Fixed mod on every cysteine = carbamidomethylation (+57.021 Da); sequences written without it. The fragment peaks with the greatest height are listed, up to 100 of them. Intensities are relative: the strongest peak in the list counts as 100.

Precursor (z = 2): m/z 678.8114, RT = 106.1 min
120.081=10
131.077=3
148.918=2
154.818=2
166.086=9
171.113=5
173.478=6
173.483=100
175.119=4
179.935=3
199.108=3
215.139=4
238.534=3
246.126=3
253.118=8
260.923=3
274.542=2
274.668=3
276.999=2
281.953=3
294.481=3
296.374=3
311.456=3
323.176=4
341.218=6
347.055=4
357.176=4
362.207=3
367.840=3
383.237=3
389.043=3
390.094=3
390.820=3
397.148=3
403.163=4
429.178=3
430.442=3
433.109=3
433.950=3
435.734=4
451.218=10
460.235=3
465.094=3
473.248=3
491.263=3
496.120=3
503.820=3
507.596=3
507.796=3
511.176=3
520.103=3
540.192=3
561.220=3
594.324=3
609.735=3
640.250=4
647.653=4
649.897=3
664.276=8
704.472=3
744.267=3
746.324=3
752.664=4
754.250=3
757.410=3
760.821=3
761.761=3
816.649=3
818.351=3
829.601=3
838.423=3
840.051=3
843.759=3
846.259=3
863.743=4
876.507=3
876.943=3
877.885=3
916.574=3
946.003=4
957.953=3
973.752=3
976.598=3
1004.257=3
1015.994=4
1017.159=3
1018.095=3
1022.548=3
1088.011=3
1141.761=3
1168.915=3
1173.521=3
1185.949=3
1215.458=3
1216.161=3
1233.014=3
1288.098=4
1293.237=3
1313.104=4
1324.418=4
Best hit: LENFCIEPTSF [medium, 70%]
Neutral mass: 1355.608 Da
Peak assignments: [(166.086, "y1 +F"), (253.118, "y2 +S"), (451.218, "y4 +PT"), (357.176, "b3 +LEN"), (664.276, "b5 +FC"), (1173.521, "b10-18"), (215.139, "a2"), (120.081, "imm F")]

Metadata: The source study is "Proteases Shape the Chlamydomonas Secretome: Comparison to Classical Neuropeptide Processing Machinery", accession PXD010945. Organism(s): Chlamydomonas reinhardtii. Sample details: material: soluble secretome of mating gametes; extract: SDS-PAGE gel slice, tryptic digest. Proteolytic enzyme: trypsin. MS instrument: Orbitrap Fusion | fragmentation: HCD.